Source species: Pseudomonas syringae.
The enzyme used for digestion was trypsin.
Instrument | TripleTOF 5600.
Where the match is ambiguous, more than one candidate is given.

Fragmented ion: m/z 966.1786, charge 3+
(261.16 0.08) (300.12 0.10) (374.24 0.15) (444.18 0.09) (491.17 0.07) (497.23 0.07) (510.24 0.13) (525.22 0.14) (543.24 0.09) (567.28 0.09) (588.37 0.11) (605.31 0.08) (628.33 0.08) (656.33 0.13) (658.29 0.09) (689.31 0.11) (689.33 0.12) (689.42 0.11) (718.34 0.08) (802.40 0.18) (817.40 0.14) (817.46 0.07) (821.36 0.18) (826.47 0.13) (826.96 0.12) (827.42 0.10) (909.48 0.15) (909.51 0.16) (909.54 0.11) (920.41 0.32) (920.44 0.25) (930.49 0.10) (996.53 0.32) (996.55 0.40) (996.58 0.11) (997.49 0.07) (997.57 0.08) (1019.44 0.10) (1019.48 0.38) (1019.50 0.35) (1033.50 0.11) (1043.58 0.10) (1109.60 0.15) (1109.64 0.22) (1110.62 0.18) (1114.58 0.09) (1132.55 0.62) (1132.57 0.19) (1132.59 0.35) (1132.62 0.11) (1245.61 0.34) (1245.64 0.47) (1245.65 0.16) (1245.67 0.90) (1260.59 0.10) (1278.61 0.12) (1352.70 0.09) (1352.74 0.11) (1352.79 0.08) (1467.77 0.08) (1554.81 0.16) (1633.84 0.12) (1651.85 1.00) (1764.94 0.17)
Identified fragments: 261.16 [y2], 300.12 [int PSD], 374.24 [y3], 444.18 [int PSDGS], 491.17 [int PDDY], 510.24 [b9++], 588.37 [y5], 658.29 [b6], 689.31 [int PDDYVV], 689.42 [y6], 821.36 [b7], 909.51 [y8], 920.41 [b8], 930.49 [y18-H2O++], 996.53 [y9], 1019.48 [b9], 1109.60 [y10], 1114.58 [b10-H2O], 1132.57 [b10], 1245.65 [b11], 1352.74 [y13], 1467.77 [y14], 1554.81 [y15], 1633.84 [y16-H2O], 1651.85 [y16], 1764.94 [y17]
Assignment: MAKPDDYVVLIPSDGSVISGYTTIINK
Confidence: 99%
Could also be: -
Modified residues: none | Chemical formula: C130H210N30O42S | Explained intensity: 40% | Bond coverage: 16 of 26 | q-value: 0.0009 | Stretches of unproven order: M1-D6, G15-V17, G20-Y21, T23-I24, N26-K27